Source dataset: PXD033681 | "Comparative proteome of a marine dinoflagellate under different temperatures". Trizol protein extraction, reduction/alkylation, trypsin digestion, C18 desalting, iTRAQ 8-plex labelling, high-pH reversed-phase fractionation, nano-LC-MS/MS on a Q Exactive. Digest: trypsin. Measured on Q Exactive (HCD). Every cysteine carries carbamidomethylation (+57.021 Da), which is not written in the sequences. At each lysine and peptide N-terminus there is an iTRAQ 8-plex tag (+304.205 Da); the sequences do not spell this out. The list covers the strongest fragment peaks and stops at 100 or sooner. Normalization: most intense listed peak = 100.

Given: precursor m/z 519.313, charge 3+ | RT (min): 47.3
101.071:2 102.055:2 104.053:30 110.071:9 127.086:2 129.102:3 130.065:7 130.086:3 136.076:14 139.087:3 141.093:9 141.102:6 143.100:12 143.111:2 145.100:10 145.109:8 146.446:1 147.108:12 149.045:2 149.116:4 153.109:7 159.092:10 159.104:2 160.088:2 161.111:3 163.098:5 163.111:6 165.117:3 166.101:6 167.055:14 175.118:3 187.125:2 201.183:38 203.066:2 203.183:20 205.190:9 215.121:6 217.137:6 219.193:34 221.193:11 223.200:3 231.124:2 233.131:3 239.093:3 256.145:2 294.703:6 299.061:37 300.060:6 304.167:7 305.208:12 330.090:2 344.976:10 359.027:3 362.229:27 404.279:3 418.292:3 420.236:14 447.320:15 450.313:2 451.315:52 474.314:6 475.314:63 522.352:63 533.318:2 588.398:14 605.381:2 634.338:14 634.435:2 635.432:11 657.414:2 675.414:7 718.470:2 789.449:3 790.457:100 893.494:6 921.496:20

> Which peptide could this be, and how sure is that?
1. GLISDMIAK	near certain, 99%

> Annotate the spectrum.
| m/z | ion |
|---|---|
| 104.053 | imm(M) |
| 203.066 | int(SD) |
| 305.208 | intact tag |
| 362.229 | b(1) |
| 447.320 | a(2) |
| 451.315 | y(1) |
| 475.314 | b(2) |
| 522.352 | y(2) |
| 588.398 | b(3) |
| 635.432 | y(3) |
| 657.414 | b(4)-H2O |
| 790.457 | b(5) |
| 921.496 | b(6) |

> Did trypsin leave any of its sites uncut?
No missed sites.